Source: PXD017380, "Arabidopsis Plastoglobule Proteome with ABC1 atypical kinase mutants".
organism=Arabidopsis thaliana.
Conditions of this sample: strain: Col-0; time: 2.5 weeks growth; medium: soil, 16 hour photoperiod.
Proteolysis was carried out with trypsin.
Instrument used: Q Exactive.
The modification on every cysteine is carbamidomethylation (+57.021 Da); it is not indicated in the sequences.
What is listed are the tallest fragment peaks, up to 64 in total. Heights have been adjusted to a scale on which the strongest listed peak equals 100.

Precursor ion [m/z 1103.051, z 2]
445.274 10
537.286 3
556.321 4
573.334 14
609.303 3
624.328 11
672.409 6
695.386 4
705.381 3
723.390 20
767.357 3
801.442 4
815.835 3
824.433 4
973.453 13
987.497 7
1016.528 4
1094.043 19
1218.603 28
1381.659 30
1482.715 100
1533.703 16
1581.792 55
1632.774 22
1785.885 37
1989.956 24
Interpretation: SKGFGFVTYDSSQEVQNAIK
Probability: 99%
Could also be: n/a
Formula: C98H149N25O33
Theoretical neutral mass: 2204.0750 Da
Bonds covered: 12 of 19
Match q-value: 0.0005
Residues the ladder does not order: S1-K2, G3-F4, G5-F6, D10-S11, S12-Q13, N17-A18, I19-K20
Peak assignments: 1482.72 y13, 1581.79 y14, 1785.89 y16, 1381.66 y12, 1218.60 y11, 1989.96 y18, 1632.77 b15, 723.39 b7, 1094.04 prec-H2O(2+), 1533.70 b14, 573.33 y5, 973.45 b18(2+), 445.27 y4, 987.50 b9, 672.41 y6, 824.43 b8, 801.44 y7, 1016.53 y9, 695.39 a7, 705.38 b7-H2O, 767.36 b14(2+)